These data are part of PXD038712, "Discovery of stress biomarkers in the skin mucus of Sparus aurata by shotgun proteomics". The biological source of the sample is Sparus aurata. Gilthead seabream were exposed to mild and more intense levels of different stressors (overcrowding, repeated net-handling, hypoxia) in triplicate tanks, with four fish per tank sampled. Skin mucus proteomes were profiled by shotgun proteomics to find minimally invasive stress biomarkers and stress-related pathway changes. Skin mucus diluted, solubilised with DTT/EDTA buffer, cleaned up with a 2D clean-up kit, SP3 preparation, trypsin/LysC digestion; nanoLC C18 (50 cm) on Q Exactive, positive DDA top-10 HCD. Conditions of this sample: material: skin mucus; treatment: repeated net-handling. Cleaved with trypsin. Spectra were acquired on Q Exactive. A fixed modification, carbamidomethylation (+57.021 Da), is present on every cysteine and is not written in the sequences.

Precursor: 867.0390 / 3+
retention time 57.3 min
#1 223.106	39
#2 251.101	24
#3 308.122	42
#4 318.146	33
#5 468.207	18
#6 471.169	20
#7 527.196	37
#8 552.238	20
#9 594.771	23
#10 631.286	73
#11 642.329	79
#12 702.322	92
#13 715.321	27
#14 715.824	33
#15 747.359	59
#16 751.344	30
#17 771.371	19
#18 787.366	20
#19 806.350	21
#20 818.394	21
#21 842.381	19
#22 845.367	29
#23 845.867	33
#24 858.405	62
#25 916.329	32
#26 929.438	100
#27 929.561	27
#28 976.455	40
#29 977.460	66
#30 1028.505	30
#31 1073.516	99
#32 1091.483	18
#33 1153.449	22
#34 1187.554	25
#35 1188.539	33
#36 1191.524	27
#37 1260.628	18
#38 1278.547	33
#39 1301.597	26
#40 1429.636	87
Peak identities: 806.35 [y(7)]; 976.46 [y(9) +GI]; 1091.48 [y(10) +D]; 1188.54 [y(11) +P]; 594.77 [y(11)++]; 1429.64 [y(14) +PGS]; 715.32 [y(14)++]; 471.17 [b(4)-NH3]; 916.33 [b(8)-H2O]; 527.20 [b(9)-H2O++]; 1153.45 [b(10)-NH3]; 715.82 [y(14)++ iso1]
ID: QEETMADEHVPGSPDGIENTEGEK (60%)
Precursor neutral mass: 2598.095 Da
Probably mixed in: APQVDLHSEPPSADGAVASEPNAGQR (3+, m/z 867.42): 642.33 [y(6)]; 771.37 [y(7)]; 858.41 [y(8)]; 929.44 [y(9)]; 977.46 [b(9)]; 1028.51 [y(10)]